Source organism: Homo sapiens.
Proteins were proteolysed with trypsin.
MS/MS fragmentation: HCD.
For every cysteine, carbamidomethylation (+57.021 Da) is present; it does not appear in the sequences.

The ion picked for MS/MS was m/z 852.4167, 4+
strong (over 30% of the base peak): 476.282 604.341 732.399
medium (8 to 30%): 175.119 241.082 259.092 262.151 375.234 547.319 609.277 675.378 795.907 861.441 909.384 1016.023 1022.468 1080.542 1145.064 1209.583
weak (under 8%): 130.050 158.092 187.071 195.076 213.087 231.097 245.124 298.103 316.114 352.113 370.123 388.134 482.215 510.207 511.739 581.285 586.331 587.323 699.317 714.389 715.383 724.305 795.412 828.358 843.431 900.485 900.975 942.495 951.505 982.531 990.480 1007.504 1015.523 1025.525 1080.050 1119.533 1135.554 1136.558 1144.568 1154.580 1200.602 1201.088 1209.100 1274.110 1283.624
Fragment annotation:
  175.119 y1
  262.151 y2
  375.234 y3
  476.282 y4
  547.319 y5
  604.341 y6
  675.378 y7
  732.399 y8
  861.441 y9
  990.480 y10
  1119.533 y11
  1136.558 y21²⁺
  510.207 b4
  609.277 b5
  724.305 b6
  909.384 b8
  1022.468 b9
  511.739 b9²⁺
  1135.554 b10
  795.412 b14²⁺
  900.485 b16²⁺
  1015.523 b18²⁺
  1080.050 b19²⁺
  1144.568 b20²⁺
  1209.100 b21²⁺
  158.092 y1-NH3
  245.124 y2-NH3
  586.331 y6-H2O
  714.389 y8-H2O
  843.431 y9-H2O
  942.495 b17-NH3²⁺
  482.215 a4
  581.285 a5
  187.071 internal EG
  213.087 internal TE-H2O
  231.097 internal TE
  241.082 internal EE-H2O
  259.092 internal EE
  298.103 internal EEG-H2O
  316.114 internal EEG
  370.123 internal EEE-H2O
  388.134 internal EEE
  699.317 internal PLTEEE
Putative IDs:
  AWDHVDGQILGQLRPLTEEEEEEGAGATLSR (secure)
Theoretical neutral mass: 3405.6437 Da; Precursor error: -1.8 ppm; Protein: Baculoviral IAP repeat-containing protein 7 (BIRC7, Q96CA5); Position in protein: 47-77; Taxon: Homo sapiens; Residues the ladder does not order: A1-H4, G7-Q8, G11-R14, P15-L16, T17-E18